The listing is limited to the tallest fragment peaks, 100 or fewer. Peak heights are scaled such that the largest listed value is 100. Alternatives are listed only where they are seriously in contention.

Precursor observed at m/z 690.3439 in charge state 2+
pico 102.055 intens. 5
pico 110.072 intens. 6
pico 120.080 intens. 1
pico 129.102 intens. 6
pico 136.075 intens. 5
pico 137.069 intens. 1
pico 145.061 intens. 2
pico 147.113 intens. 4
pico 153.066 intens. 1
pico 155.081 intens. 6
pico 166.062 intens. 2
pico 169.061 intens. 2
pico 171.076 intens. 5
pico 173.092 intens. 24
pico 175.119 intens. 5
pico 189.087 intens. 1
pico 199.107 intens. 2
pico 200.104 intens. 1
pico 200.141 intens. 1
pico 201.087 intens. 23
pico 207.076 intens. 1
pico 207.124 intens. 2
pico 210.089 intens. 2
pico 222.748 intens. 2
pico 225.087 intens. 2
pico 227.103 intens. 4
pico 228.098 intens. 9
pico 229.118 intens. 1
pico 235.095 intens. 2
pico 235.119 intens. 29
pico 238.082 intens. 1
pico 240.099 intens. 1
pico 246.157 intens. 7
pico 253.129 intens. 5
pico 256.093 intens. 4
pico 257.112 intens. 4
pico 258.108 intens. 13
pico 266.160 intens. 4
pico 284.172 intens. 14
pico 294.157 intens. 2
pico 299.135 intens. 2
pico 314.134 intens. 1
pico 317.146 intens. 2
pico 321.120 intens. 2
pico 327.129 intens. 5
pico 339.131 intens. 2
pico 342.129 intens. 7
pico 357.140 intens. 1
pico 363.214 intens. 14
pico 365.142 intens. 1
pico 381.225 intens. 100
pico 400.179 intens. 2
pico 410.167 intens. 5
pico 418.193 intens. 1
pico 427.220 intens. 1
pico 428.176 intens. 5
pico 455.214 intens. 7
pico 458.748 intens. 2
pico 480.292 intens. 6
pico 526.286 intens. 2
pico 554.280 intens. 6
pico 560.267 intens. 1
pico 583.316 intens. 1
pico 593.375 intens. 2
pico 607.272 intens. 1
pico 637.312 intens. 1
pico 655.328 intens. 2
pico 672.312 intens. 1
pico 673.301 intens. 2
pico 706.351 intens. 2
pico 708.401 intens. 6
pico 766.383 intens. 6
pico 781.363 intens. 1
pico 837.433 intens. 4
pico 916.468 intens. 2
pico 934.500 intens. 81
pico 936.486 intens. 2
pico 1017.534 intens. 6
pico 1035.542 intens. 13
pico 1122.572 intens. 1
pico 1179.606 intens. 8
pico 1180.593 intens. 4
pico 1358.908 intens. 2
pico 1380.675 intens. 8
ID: AEGSTPEDLVPHK (confidence 0.99)
Modified residues: none; Chemical formula: C59H94N16O22; Theoretical neutral mass: 1378.6729 Da; Backbone bonds with an ion: 11 of 12
Peaks accounted for: [(147.113, "y1"), (284.172, "y2"), (381.225, "y3"), (480.292, "y4"), (593.375, "y5"), (708.401, "y6"), (837.433, "y7"), (934.500, "y8"), (1035.542, "y9"), (1122.572, "y10"), (1179.606, "y11"), (201.087, "b2"), (258.108, "b3"), (129.102, "y1-H2O"), (266.160, "y2-H2O"), (363.214, "y3-H2O"), (458.748, "y8-H2O^2"), (1017.534, "y9-H2O"), (240.099, "b3-H2O"), (327.129, "b4-H2O"), (428.176, "b5-H2O"), (173.092, "a2"), (145.061, "internal-GS"), (171.076, "internal-ST-H2O"), (189.087, "internal-ST"), (199.107, "internal-TP"), (207.124, "internal-PH-CO"), (227.103, "internal-PE"), (229.118, "internal-DL"), (235.119, "internal-PH"), (342.129, "internal-PED"), (455.214, "internal-PEDL"), (554.280, "internal-PEDLV"), (102.055, "E immonium"), (110.072, "H immonium")]

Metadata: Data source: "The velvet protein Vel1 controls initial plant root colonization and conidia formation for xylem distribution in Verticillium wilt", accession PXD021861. The sample material stems from Verticillium dahliae JR2. Digestion: trypsin. The measurements were made on Q Exactive HF. Fragment peaks have been charge-reduced to 1+ wherever their charge could be determined.